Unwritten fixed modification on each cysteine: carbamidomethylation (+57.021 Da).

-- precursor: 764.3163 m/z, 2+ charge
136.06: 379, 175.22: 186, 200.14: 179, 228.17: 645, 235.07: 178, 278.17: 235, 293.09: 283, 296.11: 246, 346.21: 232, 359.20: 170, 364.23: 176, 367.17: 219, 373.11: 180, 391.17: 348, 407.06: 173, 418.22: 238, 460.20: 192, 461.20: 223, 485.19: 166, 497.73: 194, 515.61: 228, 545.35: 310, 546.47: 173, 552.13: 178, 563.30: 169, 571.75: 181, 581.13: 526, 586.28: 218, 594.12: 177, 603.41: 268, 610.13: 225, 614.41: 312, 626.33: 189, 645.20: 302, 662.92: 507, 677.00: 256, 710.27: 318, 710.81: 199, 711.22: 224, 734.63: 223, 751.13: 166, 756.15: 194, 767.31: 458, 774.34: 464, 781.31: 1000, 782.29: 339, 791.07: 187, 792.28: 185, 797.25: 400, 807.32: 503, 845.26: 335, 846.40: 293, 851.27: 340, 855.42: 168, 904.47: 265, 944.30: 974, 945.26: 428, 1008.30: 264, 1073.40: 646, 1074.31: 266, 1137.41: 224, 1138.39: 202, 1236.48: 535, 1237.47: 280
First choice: INYEYAEYCM(ox)R
Confidence: 90%
PTMs: oxidation on M10
Monoisotopic mass: 1526.6170 Da
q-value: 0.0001
Organism: Trichodesmium erythraeum
Residues the ladder does not order: I1-N2, Y8-M10
Assignments:
136.06: 379 (immonium Y), 175.22: 186 (y1), 200.14: 179 (a2), 228.17: 645 (b2), 235.07: 178 (n/a), 278.17: 235 (n/a), 293.09: 283 (n/a), 296.11: 246 (n/a), 346.21: 232 (n/a), 359.20: 170 (n/a), 364.23: 176 (n/a), 367.17: 219 (n/a), 373.11: 180 (b3-H2O), 391.17: 348 (b3), 407.06: 173 (n/a), 418.22: 238 (n/a), 460.20: 192 (n/a), 461.20: 223 (n/a), 485.19: 166 (n/a), 497.73: 194 (n/a), 515.61: 228 (n/a), 545.35: 310 (n/a), 546.47: 173 (n/a), 552.13: 178 (n/a), 563.30: 169 (n/a), 571.75: 181 (n/a), 581.13: 526 (n/a), 586.28: 218 (n/a), 594.12: 177 (n/a), 603.41: 268 (n/a), 610.13: 225 (n/a), 614.41: 312 (n/a), 626.33: 189 (n/a), 645.20: 302 (y4), 662.92: 507 (n/a), 677.00: 256 (n/a), 710.27: 318 (n/a), 710.81: 199 (n/a), 711.22: 224 (n/a), 734.63: 223 (n/a), 751.13: 166 (n/a), 756.15: 194 (n/a), 767.31: 458 (n/a), 774.34: 464 (y5), 781.31: 1000 (n/a), 782.29: 339 (n/a), 791.07: 187 (n/a), 792.28: 185 (n/a), 797.25: 400 (n/a), 807.32: 503 (n/a), 845.26: 335 (y6), 846.40: 293 (n/a), 851.27: 340 (n/a), 855.42: 168 (n/a), 904.47: 265 (n/a), 944.30: 974 (n/a), 945.26: 428 (n/a), 1008.30: 264 (y7), 1073.40: 646 (n/a), 1074.31: 266 (n/a), 1137.41: 224 (y8), 1138.39: 202 (y8 13C), 1236.48: 535 (n/a), 1237.47: 280 (n/a)

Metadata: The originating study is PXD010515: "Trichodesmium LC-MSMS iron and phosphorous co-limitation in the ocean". Species sampled: Trichodesmium erythraeum IMS101. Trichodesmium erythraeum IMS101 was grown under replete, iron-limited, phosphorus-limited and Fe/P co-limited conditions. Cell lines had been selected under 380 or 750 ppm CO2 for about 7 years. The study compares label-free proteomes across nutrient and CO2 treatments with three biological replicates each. The sample: strain: IMS101. Proteolysis was carried out with trypsin. Instrument used: Orbitrap Fusion. MS2 resolution: low (0.5 m/z tolerance).